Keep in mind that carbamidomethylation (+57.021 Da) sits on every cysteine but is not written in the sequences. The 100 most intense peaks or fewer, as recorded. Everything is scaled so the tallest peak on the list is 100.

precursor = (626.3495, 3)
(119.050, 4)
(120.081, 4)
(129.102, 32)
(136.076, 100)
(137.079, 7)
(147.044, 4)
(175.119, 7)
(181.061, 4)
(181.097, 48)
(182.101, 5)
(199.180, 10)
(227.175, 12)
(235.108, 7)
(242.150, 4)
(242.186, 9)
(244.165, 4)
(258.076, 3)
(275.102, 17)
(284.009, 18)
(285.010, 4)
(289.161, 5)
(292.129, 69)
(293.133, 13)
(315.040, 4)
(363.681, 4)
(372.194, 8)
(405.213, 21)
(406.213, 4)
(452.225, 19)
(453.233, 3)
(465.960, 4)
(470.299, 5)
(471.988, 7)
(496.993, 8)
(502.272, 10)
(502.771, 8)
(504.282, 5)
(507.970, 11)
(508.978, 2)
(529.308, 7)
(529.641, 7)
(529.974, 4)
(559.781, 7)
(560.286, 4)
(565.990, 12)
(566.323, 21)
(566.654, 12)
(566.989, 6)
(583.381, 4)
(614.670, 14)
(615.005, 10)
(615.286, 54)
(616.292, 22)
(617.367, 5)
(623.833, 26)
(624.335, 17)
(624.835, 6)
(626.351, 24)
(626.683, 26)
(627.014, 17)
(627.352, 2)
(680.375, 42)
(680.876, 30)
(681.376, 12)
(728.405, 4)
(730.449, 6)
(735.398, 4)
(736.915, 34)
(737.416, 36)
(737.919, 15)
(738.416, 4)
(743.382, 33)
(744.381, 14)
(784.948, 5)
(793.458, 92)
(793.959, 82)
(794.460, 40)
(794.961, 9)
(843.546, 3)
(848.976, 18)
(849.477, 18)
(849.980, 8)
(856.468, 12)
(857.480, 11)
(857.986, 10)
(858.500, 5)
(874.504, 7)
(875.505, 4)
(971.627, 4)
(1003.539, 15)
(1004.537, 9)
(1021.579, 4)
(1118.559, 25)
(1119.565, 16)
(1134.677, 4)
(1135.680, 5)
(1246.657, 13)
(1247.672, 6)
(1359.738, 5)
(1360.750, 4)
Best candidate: YQLLLKDFLKYYNR (0.99)
Modifications: none; Elemental formula: C91H137N21O22; Precursor error: +1.0 ppm; Matched intensity: 79%; Backbone bonds with an ion: 12 of 13; Precursor neutral mass: 1876.027 Da
Ion assignments: imm. F = 120.081; imm. Y = 136.076; imm. Y iso1 = 137.079; y1+ = 175.119; int. LL-CO = 199.180; int. LL = 227.175; int. QL = 242.150; int. LK = 242.186; b2-NH3+ = 275.102; y2+ = 289.161; b2+ = 292.129; b2+ iso1 = 293.133; y5-NH3++ = 363.681; y5++ = 372.194; b3+ = 405.213; b3+ iso1 = 406.213; y3+ = 452.225; y3+ iso1 = 453.233; int. LLKD = 470.299; y7++ = 502.272; y7++ iso1 = 502.771; int. LKDF = 504.282; y12+++ = 529.308; y12+++ iso1 = 529.641; y12+++ iso2 = 529.974; y8++ = 559.781; y8++ iso1 = 560.286; y4+ = 615.286; y4+ iso1 = 616.292; y9++ = 623.833; y9++ iso1 = 624.335; y9++ iso2 = 624.835; precursor+++ = 626.351; precursor+++ iso1 = 626.683; precursor+++ iso2 = 627.014; precursor+++ iso3 = 627.352; y10++ = 680.375; y10++ iso1 = 680.876; y10++ iso2 = 681.376; y11-NH3++ = 728.405; y11++ = 736.915; y11++ iso1 = 737.416; y11++ iso2 = 737.919; y11++ iso3 = 738.416; y5+ = 743.382; y5+ iso1 = 744.381; y12-NH3++ = 784.948; y12++ = 793.458; y12++ iso1 = 793.959; y12++ iso2 = 794.460; y12++ iso3 = 794.961; y13-NH3++ = 848.976; y13-NH3++ iso1 = 849.477; y13-NH3++ iso2 = 849.980; y6+ = 856.468; b7+ = 874.504; b7+ iso1 = 875.505; y7+ = 1003.539; y7+ iso1 = 1004.537; b8+ = 1021.579; y8+ = 1118.559; y8+ iso1 = 1119.565; y9+ = 1246.657; y10+ = 1359.738; y10+ iso1 = 1360.750

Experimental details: Species: Homo sapiens. Digestion of the proteins employed trypsin. The fragments were produced by HCD.